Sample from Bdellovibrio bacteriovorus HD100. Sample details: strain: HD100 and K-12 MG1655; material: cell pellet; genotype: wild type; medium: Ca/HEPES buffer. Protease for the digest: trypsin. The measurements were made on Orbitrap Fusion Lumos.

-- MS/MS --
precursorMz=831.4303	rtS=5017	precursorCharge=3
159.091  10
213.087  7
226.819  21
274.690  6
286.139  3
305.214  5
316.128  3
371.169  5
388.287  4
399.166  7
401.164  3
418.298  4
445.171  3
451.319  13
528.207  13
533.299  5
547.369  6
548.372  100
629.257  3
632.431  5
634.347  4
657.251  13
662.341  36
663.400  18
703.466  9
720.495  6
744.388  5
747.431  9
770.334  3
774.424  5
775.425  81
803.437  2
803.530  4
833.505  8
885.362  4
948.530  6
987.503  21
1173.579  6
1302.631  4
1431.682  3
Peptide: (+304.21)-GGNELPDWEELDGLDPK(+304.21)
Probability: 99%
Alternative assignments: none
Monoisotopic mass: 2491.2728 Da
Share of listed intensity explained: 83%
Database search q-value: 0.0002
Precursor neutral mass: 2491.269 Da
Matched peaks: 451.32 = y1; 548.37 = y2; 274.69 = y2++; 663.40 = y3; 833.51 = y5; 948.53 = y6; 533.30 = b3; 662.34 = b4; 775.43 = b5; 987.50 = b7; 1173.58 = b8; 1302.63 = b9; 744.39 = y10-H2O++; 634.35 = a4; 747.43 = a5; 213.09 = internal PD; 286.14 = internal LDG; 316.13 = internal WE; 399.17 = internal PDW; 401.16 = internal DGLD; 445.17 = internal WEE; 528.21 = internal PDWE; 657.25 = internal PDWEE; 770.33 = internal PDWEEL; 159.09 = immonium W; 305.21 = tag ion